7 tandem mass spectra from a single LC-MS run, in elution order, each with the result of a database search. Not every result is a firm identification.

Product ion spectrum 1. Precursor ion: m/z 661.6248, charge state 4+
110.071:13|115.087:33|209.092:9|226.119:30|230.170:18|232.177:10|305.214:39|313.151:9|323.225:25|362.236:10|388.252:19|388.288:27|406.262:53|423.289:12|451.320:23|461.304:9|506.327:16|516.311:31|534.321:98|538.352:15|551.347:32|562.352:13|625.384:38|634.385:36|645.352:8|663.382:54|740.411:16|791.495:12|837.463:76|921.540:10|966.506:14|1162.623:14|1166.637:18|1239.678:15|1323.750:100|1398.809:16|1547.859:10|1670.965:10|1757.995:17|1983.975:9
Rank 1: (+304.21)-TQQPQSGTLK(+304.21)EPDSSK(+304.21)
Confidence: confident
Formula: C95[13C]21H194N24[15N]6O38 | Calculated mass: 2642.4697 Da | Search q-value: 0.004 | Termini: one end was not made by the enzyme
Ions assigned: 226.12 = int QP, 305.21 = cleaved tag, 313.15 = int PQS, 406.26 = b1, 451.32 = y1, 506.33 = a2, 516.31 = b2-H2O, 534.32 = b2, 538.35 = y2, 562.35 = int K(+304.21)E, 625.38 = y3, 634.39 = a3, 645.35 = b3-NH3, 740.41 = y4, 837.46 = y5, 966.51 = y6, 1398.81 = y7

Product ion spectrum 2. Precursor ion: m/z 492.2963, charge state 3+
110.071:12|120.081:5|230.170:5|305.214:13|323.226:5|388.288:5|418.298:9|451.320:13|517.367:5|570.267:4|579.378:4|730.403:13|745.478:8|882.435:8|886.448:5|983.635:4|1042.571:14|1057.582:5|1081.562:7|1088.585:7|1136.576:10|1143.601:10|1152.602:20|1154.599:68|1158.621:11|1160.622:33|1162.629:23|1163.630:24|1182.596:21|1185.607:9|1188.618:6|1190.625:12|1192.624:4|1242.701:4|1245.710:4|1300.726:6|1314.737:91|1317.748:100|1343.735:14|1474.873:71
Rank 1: (+304.21)-IVVEEGAK(+304.21) plus a sodium ion in place of a proton (+21.982 Da), site not determined
Confidence: tentative
Ions assigned: 305.21 = cleaved tag, 418.30 = b1, 451.32 = y1, 517.37 = b2, 579.38 = y3, 730.40 = y4, 745.48 = b4, 1057.58 = y7, 1474.87 = precursor

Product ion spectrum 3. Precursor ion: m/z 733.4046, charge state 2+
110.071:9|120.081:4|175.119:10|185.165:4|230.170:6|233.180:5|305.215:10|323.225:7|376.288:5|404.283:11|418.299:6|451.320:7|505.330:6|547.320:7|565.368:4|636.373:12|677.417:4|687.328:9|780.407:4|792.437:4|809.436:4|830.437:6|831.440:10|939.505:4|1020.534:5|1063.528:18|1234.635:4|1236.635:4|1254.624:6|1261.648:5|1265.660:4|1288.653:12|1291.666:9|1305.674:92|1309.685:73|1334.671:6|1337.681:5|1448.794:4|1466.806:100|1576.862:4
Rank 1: (+304.21)-VTMPGETLASR
Confidence: fairly confident
Formula: C56[13C]7H109N15[15N]2O20S | Calculated mass: 1464.7931 Da | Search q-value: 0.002 | Termini: one end was not made by the enzyme
Ions assigned: 175.12 = y1, 305.22 = cleaved tag, 376.29 = a1, 404.28 = b1, 505.33 = b2, 547.32 = y5, 636.37 = b3, 830.44 = y8, 1020.53 = b7

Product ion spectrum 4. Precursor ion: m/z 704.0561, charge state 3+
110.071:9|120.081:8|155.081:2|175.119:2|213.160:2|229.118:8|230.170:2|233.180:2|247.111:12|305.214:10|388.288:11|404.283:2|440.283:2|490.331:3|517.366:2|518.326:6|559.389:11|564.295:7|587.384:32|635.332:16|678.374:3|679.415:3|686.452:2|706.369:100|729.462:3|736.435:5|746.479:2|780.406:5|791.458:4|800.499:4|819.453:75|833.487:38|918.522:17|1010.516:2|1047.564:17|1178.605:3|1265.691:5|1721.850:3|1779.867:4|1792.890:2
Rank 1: (+304.21)-SGDAAIVEMVPGK(+304.21)PM
Confidence: confident
Formula: C80[13C]14H158N18[15N]4O27S2 | Calculated mass: 2109.1459 Da | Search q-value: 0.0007 | Termini: one end was not made by the enzyme
Ions assigned: 155.08 = int PG, 213.16 = int IV, 229.12 = int VE, 247.11 = y2, 305.21 = cleaved tag, 490.33 = int GK(+304.21), 564.30 = b3, 587.38 = int PGK(+304.21), 635.33 = b4, 678.37 = a5, 679.42 = y3, 686.45 = int VPGK(+304.21), 706.37 = b5, 736.44 = y4, 791.46 = a6, 819.45 = b6, 833.49 = y5, 918.52 = b7, 1047.56 = b8, 1178.61 = b9

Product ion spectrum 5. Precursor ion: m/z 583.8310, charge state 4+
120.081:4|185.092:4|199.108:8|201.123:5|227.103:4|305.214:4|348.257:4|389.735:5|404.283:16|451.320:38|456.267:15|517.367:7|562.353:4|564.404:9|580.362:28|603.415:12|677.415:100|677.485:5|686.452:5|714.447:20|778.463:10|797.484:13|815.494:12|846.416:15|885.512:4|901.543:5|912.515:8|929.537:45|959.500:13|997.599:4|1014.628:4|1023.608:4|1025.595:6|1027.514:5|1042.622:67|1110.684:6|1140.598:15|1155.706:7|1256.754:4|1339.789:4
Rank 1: (+304.21)-VIS(+79.97)QTNLITTVTPEK(+304.21)
Confidence: fairly confident
Other candidates: (+304.21)-VISQT(+79.97)NLITTVTPEK(+304.21) [doubtful]
Positional isomers that this scan does not fully resolve.
Formula: C88[13C]14H177N20[15N]4O34P | Calculated mass: 2331.2948 Da | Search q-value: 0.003
Ions assigned, taking the likeliest candidate: 199.11 = int TP, 201.12 = int TV, 227.10 = int PE, 305.21 = cleaved tag, 389.74 = y4^2, 404.28 = b1, 451.32 = y1, 517.37 = b2, 562.35 = y2-H2O, 580.36 = y2, 677.42 = y3, 714.45 = b4-H3PO4, 778.46 = y4, 815.49 = b5-H3PO4, 929.54 = b6-H3PO4, 1027.51 = b6, 1042.62 = b7-H3PO4, 1140.60 = b7, 1155.71 = b8-H3PO4, 1256.75 = b9-H3PO4

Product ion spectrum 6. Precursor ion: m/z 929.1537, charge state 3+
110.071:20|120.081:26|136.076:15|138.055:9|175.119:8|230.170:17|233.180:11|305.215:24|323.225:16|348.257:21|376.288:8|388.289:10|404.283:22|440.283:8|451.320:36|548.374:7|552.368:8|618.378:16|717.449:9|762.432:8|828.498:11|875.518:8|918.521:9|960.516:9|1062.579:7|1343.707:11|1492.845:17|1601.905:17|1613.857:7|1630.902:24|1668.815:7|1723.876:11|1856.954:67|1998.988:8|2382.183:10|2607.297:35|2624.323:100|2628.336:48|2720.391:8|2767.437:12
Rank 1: (+304.21)-VTEQLIEAINNGDFEAYTK(+304.21), carrying a sodium ion in place of a proton (+21.982 Da) at an undetermined site
Confidence: tentative
Ions assigned: 120.08 = F immonium, 136.08 = Y immonium, 305.22 = cleaved tag, 376.29 = a1, 404.28 = b1, 451.32 = y1, 552.37 = y2, 762.43 = b4, 875.52 = b5, 1062.58 = y6, 1668.82 = y12, 1723.88 = b13, 2382.18 = y18

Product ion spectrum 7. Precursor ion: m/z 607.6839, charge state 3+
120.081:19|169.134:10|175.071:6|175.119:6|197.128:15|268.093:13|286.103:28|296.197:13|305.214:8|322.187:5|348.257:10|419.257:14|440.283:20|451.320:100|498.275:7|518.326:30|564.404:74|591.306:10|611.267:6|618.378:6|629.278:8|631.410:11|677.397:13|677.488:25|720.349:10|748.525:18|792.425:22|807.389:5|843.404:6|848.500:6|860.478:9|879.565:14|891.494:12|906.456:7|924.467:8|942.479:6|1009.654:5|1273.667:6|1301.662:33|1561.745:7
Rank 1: DSTLTEPVVMALLK(+304.21)
Confidence: fairly confident
Formula: C75[13C]7H142N16[15N]2O25S | Calculated mass: 1820.0290 Da | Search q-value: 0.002
Ions assigned: 169.13 = int PV-CO, 175.07 = a2, 197.13 = int PV, 286.10 = b3-H2O, 296.20 = int PVV, 305.21 = cleaved tag, 440.28 = y5^2, 451.32 = y1, 498.28 = int PVVMA, 564.40 = y2, 629.28 = b6-H2O, 677.49 = y3, 748.53 = y4, 843.40 = b8, 879.57 = y5, 924.47 = b9-H2O, 942.48 = b9

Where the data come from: The sample comes from Rattus norvegicus. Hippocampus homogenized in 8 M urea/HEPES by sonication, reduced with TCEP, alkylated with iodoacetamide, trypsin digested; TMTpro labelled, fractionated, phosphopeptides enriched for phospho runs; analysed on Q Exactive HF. Conditions of this sample: material: hippocampus; time: aged (70 weeks old at start); tmt mix: ethanol gavage and water gavage rats; fraction: 2. The proteins underwent trypsin digestion. The peptides were measured on Q Exactive HF.